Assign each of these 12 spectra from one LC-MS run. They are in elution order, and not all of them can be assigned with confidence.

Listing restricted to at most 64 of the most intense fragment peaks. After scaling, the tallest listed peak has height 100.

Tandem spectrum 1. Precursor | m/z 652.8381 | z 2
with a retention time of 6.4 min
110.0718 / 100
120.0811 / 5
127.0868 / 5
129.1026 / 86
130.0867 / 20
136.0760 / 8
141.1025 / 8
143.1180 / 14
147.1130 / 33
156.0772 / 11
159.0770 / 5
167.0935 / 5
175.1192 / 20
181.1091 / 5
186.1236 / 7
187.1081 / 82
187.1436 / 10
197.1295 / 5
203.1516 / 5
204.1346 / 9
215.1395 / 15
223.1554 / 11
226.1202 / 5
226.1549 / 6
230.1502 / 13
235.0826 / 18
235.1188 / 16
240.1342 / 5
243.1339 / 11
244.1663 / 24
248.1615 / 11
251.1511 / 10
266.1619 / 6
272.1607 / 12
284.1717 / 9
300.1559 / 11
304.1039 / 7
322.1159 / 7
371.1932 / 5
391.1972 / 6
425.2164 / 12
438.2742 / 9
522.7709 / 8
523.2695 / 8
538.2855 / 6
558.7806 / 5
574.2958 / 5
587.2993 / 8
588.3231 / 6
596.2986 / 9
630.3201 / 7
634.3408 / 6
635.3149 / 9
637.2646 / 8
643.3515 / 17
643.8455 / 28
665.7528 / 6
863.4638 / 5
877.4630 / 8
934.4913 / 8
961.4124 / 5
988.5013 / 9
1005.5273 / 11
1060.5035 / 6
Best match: LE[+57.0215]QADKDTVTK [tentative]; else [+57.0215]-LEQADKDTVTK [doubtful]; else LEQADKD[+57.0215]TVTK [doubtful]; else LEQAD[+57.0215]KDTVTK [doubtful]
Localization is not certain.
Annotated peaks (best match): 129.1026 is y1-H2O; 130.0867 is y1-NH3; 147.1130 is y1; 230.1502 is y2-H2O; 248.1615 is y2; 272.1607 is a2; 300.1559 is b2; 596.2986 is y10(2+); 877.4630 is y8; 988.5013 is y9-NH3; 1005.5273 is y9

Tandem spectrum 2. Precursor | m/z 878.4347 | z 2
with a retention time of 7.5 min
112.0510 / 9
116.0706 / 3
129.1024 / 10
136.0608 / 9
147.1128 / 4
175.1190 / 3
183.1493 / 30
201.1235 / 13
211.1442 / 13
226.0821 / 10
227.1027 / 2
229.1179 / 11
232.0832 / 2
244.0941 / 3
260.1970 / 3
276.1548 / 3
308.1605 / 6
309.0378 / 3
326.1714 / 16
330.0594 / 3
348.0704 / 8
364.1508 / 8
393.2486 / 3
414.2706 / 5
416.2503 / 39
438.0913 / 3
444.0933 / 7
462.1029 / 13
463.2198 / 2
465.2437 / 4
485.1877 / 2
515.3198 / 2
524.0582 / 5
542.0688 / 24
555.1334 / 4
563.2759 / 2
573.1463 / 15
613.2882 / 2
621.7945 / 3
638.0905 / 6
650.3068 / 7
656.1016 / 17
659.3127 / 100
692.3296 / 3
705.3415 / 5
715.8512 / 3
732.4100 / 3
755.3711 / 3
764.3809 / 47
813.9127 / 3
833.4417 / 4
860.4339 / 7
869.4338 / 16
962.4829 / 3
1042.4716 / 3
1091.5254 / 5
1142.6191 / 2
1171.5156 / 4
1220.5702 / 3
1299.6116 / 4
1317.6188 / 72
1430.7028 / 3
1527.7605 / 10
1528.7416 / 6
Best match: EVPIPEEEKKDE[+57.0215]EK [doubtful]; else EVPIPEEEKKD[+57.0215]EEK [doubtful]; else EVPIPEEEKK[+57.0215]DEEK [doubtful]
Localization is not certain.
Annotated peaks (best match): 129.1024 is y1-H2O; 147.1128 is y1; 183.1493 is PI-CO internal; 201.1235 is a2; 211.1442 is PI internal; 227.1027 is PE internal; 229.1179 is b2; 276.1548 is y2; 308.1605 is b3-H2O; 326.1714 is b3; 485.1877 is PEEE internal; 650.3068 is y10-H2O(2+); 659.3127 is y10(2+); 705.3415 is y5; 715.8512 is y11(2+); 755.3711 is y12-H2O(2+); 764.3809 is y12(2+); 813.9127 is y13(2+); 833.4417 is y6; 869.4338 is precursor-H2O(2+); 962.4829 is y7; 1091.5254 is y8; 1220.5702 is y9; 1299.6116 is y10-H2O; 1317.6188 is y10; 1430.7028 is y11; 1527.7605 is y12

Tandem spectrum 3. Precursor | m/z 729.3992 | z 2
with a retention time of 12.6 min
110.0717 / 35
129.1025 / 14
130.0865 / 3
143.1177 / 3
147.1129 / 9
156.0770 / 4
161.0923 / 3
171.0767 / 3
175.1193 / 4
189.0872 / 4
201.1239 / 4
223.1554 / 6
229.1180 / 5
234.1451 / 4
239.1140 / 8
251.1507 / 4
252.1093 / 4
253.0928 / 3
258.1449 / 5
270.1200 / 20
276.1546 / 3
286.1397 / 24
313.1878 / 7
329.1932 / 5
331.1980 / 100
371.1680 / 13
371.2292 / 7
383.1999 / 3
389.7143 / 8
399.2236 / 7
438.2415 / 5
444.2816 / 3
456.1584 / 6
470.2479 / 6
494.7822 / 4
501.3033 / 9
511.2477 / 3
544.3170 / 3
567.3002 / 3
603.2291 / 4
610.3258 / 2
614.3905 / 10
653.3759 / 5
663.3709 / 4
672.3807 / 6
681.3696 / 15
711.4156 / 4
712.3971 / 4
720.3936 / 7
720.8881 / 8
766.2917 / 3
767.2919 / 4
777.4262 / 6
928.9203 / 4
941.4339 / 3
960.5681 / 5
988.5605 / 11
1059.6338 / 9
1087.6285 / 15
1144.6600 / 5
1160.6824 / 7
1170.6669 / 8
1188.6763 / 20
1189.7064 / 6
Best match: RPEGQLPPIVTHN [confident]
Annotated peaks: 110.0717 is imm(H); 252.1093 is y2-H2O; 253.0928 is y2-NH3; 270.1200 is y2; 371.1680 is y3; 383.1999 is b3; 389.7143 is b7(2+); 438.2415 is b8(2+); 494.7822 is b9(2+); 544.3170 is b10(2+); 653.3759 is a6; 663.3709 is b12(2+); 681.3696 is b6; 720.3936 is precursor-H2O(2+); 720.8881 is precursor-NH3(2+); 777.4262 is y7; 960.5681 is a9; 988.5605 is b9; 1059.6338 is a10; 1087.6285 is b10; 1160.6824 is a11; 1170.6669 is b11-H2O; 1188.6763 is b11

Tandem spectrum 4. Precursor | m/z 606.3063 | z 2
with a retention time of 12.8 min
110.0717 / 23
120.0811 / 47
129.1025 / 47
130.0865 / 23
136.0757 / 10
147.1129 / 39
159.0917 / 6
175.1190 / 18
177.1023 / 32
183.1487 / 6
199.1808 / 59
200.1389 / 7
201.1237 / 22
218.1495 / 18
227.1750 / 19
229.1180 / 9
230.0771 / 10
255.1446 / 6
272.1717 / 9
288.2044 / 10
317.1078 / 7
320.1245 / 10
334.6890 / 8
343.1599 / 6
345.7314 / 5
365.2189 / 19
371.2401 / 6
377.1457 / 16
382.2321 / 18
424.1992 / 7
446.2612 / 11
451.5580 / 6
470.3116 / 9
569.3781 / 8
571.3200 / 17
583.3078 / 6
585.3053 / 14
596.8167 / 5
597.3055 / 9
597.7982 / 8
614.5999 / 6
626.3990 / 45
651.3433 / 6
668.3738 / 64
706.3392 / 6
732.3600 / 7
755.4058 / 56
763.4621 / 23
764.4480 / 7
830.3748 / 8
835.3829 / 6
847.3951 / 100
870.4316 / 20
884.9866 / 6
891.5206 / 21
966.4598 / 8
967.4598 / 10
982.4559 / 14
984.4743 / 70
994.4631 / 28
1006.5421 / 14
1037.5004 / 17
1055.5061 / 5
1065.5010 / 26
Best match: RPTTEFDFAK [confident]
Annotated peaks: 120.0811 is imm(F); 129.1025 is y1-H2O; 130.0865 is y1-NH3; 147.1129 is y1; 200.1389 is y2-H2O; 201.1237 is y2-NH3; 218.1495 is y2; 365.2189 is y3; 424.1992 is b7(2+); 585.3053 is b5; 597.3055 is precursor-H2O(2+); 597.7982 is precursor-NH3(2+); 830.3748 is b7-NH3; 847.3951 is b7; 994.4631 is b8; 1037.5004 is y9-H2O; 1055.5061 is y9; 1065.5010 is b9

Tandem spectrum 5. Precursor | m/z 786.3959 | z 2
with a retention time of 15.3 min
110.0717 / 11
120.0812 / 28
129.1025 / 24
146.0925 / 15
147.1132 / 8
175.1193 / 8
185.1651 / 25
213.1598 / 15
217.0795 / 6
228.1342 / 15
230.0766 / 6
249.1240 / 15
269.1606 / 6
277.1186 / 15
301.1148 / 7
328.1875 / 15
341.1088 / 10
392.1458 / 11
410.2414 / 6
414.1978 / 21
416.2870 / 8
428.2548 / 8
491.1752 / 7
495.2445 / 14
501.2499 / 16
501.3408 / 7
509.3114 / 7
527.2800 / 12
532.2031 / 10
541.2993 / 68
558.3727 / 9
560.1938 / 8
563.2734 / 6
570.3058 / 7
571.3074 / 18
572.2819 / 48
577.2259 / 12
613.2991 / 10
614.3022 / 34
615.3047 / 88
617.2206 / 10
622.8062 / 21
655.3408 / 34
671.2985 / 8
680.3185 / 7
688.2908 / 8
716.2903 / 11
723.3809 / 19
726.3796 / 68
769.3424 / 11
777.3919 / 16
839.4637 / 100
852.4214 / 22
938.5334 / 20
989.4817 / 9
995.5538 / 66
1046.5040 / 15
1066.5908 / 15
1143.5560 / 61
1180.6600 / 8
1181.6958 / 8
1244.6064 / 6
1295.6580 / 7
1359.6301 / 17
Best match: VIDTPGHESFSNLR [confident]
Annotated peaks: 110.0717 is imm(H); 120.0812 is imm(F); 175.1193 is y1; 185.1651 is a2; 213.1598 is b2; 328.1875 is b3; 495.2445 is y8(2+); 563.2734 is y10-H2O(2+); 572.2819 is y10(2+); 622.8062 is y11(2+); 680.3185 is y12(2+); 723.3809 is y6; 777.3919 is precursor-H2O(2+); 852.4214 is y7; 989.4817 is y8; 1046.5040 is y9; 1143.5560 is y10; 1244.6064 is y11; 1359.6301 is y12

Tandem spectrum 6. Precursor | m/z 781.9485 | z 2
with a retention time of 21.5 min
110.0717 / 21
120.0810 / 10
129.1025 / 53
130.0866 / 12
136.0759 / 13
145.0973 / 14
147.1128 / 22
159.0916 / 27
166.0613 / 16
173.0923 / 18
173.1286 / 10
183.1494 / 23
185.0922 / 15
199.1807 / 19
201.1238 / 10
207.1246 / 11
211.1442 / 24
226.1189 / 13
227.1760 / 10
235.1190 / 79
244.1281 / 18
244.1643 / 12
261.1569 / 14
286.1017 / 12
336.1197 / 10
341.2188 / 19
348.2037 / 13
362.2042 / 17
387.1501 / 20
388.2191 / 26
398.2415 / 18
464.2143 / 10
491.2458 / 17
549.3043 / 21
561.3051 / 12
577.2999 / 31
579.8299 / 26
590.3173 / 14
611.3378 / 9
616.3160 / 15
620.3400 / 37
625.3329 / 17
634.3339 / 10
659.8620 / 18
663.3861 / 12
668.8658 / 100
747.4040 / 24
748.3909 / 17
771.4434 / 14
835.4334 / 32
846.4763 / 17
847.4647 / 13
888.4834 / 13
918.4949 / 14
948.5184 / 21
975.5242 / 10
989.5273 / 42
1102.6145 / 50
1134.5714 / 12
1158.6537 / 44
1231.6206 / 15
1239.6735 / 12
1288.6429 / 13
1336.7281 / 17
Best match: LLPHLTNAIVETNK [confident]
Annotated peaks: 110.0717 is imm(H); 129.1025 is y1-H2O; 130.0866 is y1-NH3; 147.1128 is y1; 199.1807 is a2; 227.1760 is b2; 244.1281 is y2-NH3; 261.1569 is y2; 348.2037 is LPH internal; 362.2042 is y3; 398.2415 is NAIV internal; 491.2458 is y4; 590.3173 is y5; 611.3378 is y11-H2O(2+); 620.3400 is y11(2+); 634.3339 is PHLTNA internal; 659.8620 is y12-H2O(2+); 668.8658 is y12(2+); 888.4834 is y8; 989.5273 is y9; 1102.6145 is y10; 1239.6735 is y11; 1336.7281 is y12

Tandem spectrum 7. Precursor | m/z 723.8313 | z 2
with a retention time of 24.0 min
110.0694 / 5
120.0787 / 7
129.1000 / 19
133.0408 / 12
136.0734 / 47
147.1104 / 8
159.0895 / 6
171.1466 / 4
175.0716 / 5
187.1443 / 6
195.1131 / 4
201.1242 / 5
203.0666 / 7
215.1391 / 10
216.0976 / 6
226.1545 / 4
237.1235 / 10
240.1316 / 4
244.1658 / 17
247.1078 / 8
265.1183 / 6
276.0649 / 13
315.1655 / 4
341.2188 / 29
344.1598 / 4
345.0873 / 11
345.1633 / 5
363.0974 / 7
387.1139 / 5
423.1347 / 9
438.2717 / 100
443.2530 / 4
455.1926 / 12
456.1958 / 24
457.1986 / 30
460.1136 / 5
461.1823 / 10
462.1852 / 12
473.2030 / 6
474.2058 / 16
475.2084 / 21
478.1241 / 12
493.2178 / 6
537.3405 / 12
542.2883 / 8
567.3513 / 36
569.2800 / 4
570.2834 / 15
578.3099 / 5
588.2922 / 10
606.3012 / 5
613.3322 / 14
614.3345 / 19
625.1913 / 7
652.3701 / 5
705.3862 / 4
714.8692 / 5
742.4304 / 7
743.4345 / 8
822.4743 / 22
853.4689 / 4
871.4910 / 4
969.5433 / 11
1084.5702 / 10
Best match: DSC[+57.0215]DFVADVPPPK [confident]
Annotated peaks: 120.0787 is imm(F); 147.1104 is y1; 175.0716 is a2; 203.0666 is b2; 226.1545 is y2-H2O; 244.1658 is y2; 341.2188 is y3; 345.0873 is b3-H2O; 363.0974 is b3; 423.1347 is C[+57.0215]DF internal; 438.2717 is y4; 460.1136 is b4-H2O; 478.1241 is b4; 537.3405 is y5; 625.1913 is b5; 652.3701 is y6; 822.4743 is y8; 969.5433 is y9; 1084.5702 is y10

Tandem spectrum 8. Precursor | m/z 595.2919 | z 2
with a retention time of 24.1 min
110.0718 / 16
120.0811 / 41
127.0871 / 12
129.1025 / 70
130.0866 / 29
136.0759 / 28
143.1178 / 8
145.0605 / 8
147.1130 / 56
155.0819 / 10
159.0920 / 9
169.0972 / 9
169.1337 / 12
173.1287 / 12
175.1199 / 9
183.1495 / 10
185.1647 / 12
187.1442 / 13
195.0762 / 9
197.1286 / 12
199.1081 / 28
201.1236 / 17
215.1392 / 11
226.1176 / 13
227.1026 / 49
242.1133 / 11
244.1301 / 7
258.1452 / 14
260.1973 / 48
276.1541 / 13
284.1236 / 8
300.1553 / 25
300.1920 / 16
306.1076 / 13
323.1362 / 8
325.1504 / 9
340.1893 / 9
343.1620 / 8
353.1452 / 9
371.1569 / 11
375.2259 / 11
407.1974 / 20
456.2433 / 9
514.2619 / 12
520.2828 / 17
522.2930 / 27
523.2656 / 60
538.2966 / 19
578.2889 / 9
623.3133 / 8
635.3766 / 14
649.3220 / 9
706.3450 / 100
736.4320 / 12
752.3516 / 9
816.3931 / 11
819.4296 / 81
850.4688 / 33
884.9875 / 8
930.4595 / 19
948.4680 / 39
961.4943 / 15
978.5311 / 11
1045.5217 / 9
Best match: SGPELGELMEK [confident]
Annotated peaks: 127.0871 is GP-CO internal; 129.1025 is y1-H2O; 130.0866 is y1-NH3; 145.0605 is b2; 147.1130 is y1; 155.0819 is GP internal; 199.1081 is PE-CO internal; 227.1026 is PE internal; 242.1133 is b3; 258.1452 is y2-H2O; 276.1541 is y2; 284.1236 is GPE internal; 300.1553 is ELG internal; 340.1893 is PEL internal; 343.1620 is a4; 353.1452 is b4-H2O; 371.1569 is b4; 407.1974 is y3; 514.2619 is y9-H2O(2+); 520.2828 is y4; 523.2656 is y9(2+); 649.3220 is y5; 706.3450 is y6; 819.4296 is y7; 930.4595 is y8-H2O; 948.4680 is y8; 1045.5217 is y9

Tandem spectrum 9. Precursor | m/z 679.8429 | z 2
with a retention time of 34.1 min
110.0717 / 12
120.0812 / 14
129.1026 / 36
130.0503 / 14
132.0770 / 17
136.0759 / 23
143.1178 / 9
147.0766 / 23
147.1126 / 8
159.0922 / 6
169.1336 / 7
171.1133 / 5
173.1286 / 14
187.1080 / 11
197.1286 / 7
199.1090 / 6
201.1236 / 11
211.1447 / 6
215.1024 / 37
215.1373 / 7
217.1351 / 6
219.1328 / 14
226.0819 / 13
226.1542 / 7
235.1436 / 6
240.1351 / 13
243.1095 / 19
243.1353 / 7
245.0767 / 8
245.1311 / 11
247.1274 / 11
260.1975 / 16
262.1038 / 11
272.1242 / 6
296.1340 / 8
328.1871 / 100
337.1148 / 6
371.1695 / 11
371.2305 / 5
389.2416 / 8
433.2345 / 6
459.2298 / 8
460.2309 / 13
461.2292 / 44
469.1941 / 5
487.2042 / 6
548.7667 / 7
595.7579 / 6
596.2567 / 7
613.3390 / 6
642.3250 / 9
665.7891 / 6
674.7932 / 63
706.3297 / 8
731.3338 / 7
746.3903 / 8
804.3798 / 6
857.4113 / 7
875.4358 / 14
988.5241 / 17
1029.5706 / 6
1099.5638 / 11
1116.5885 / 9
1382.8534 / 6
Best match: NQQLEDEIEKL [confident]
Annotated peaks: 226.0819 is b2-NH3; 243.1095 is b2; 260.1975 is y2; 371.1695 is b3; 371.2305 is y3-H2O; 389.2416 is y3; 746.3903 is y6; 875.4358 is y7; 988.5241 is y8; 1099.5638 is y9-NH3; 1116.5885 is y9

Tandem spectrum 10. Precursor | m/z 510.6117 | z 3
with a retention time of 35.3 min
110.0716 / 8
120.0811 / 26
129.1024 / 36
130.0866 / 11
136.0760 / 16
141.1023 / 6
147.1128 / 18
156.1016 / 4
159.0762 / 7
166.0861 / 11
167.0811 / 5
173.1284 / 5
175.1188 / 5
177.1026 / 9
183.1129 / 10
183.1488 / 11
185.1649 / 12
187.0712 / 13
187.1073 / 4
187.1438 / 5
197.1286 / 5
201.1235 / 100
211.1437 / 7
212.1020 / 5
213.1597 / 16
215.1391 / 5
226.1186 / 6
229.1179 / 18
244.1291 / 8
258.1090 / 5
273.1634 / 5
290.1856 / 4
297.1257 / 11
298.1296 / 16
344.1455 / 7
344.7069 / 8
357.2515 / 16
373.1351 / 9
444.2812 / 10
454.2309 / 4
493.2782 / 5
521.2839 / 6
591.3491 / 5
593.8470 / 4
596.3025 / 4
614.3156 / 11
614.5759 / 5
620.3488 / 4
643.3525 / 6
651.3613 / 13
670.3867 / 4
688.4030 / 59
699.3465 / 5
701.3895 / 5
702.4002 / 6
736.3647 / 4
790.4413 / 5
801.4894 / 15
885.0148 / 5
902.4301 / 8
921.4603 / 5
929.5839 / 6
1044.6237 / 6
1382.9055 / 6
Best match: DLDAADKLPFSPIK [confident]
Annotated peaks: 120.0811 is imm(F); 129.1024 is y1-H2O; 130.0866 is y1-NH3; 147.1128 is y1; 159.0762 is DA-CO internal; 183.1488 is LP-CO internal; 187.0712 is DA internal; 201.1235 is a2; 211.1437 is LP internal; 229.1179 is b2; 244.1291 is DK internal; 258.1090 is DAA internal; 344.1455 is b3; 344.7069 is y6(2+); 357.2515 is y3; 373.1351 is DAAD internal; 444.2812 is y4; 591.3491 is y5; 593.8470 is y11(2+); 651.3613 is y12(2+); 670.3867 is y6-H2O; 688.4030 is y6; 801.4894 is y7; 921.4603 is b9-H2O; 929.5839 is y8; 1044.6237 is y9

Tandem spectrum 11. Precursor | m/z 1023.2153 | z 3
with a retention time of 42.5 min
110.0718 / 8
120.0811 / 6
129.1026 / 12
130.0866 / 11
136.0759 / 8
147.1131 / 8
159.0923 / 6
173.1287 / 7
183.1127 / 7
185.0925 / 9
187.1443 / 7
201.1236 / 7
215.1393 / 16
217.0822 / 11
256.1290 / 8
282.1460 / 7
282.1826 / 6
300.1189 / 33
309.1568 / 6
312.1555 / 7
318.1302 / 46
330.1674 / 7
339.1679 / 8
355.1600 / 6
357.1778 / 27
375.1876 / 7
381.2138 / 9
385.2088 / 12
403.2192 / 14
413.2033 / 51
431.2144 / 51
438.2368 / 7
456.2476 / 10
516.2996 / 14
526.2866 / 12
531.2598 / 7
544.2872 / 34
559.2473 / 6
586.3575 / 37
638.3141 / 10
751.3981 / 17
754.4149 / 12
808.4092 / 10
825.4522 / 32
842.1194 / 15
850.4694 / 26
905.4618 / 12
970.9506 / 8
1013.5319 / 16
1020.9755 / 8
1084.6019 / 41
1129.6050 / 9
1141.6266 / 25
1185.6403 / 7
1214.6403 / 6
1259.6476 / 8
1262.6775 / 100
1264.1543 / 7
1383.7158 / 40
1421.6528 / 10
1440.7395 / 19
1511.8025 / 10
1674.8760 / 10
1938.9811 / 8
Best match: TDTLIPGPGSLELVYKPSDPTTAQPQTLK [fairly confident]
Annotated peaks: 129.1026 is y1-H2O; 130.0866 is y1-NH3; 136.0759 is imm(Y); 147.1131 is y1; 173.1287 is SL-CO internal; 183.1127 is SL-H2O internal; 185.0925 is PS internal; 187.1443 is TL-CO internal; 201.1236 is SL internal; 215.1393 is TL internal; 217.0822 is b2; 300.1189 is b3-H2O; 309.1568 is PGPG internal; 312.1555 is DTL-H2O internal; 318.1302 is b3; 330.1674 is DTL internal; 403.2192 is a4; 413.2033 is b4-H2O; 431.2144 is b4; 526.2866 is b5-H2O; 586.3575 is y5; 1084.6019 is y10; 1185.6403 is y22(2+); 1262.6775 is y24(2+); 1383.7158 is y13; 1511.8025 is y14; 1674.8760 is y15

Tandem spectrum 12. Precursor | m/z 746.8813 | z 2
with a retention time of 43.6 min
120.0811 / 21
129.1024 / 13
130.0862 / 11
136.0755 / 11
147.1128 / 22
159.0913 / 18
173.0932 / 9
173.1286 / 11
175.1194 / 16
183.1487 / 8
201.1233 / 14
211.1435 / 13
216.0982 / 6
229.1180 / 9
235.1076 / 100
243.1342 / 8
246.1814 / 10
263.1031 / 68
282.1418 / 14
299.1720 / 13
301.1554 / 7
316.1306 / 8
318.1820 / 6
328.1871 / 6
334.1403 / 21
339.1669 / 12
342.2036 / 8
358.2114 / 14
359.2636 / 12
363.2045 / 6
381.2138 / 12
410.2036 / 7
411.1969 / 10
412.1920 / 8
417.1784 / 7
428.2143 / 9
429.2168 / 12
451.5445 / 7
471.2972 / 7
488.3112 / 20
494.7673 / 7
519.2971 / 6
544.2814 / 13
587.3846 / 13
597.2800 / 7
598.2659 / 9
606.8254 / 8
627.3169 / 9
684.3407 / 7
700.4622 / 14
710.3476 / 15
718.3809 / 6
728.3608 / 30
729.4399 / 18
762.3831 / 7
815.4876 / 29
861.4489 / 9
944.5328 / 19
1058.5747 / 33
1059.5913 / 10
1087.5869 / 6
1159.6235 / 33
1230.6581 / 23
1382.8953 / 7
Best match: DFATNEDLVELVK [confident]
Annotated peaks: 120.0811 is imm(F); 129.1024 is y1-H2O; 130.0862 is y1-NH3; 147.1128 is y1; 173.0932 is AT internal; 201.1233 is DL-CO internal; 216.0982 is TN internal; 229.1180 is DL internal; 235.1076 is a2; 243.1342 is EL internal; 246.1814 is y2; 263.1031 is b2; 316.1306 is b3-H2O; 328.1871 is DLV internal; 334.1403 is b3; 342.2036 is LVE internal; 359.2636 is y3; 417.1784 is b4-H2O; 488.3112 is y4; 606.8254 is y11-H2O(2+); 700.4622 is y6; 815.4876 is y7; 944.5328 is y8; 1058.5747 is y9; 1159.6235 is y10; 1230.6581 is y11

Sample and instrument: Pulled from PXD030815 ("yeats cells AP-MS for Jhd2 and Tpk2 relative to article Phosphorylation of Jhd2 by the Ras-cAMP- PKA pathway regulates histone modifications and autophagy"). Sample from Saccharomyces cerevisiae. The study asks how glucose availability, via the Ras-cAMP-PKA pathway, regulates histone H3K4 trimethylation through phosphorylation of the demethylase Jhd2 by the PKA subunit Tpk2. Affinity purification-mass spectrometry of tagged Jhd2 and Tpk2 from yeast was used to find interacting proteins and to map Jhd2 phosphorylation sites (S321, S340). Yeast grown in YPD to OD600 1.0; bead-beater lysis; anti-FLAG or IgG bead pull-down of tagged bait; on-bead reduction, alkylation, trypsin digestion; C18 desalting; nanoLC (PepMap C18, 70 min gradient) on Q Exactive HF, DDA; Proteome Discoverer search with phosphosites. The sample: material: affinity-purified protein complexes from cell lysate; medium: YPD rich medium; time: grown to OD600 1.0; extract: anti-FLAG or IgG bead affinity purification, on-bead trypsin digest. enzyme=trypsin. The peptide ions were fragmented by HCD; the mass spectrometer was Q Exactive HF.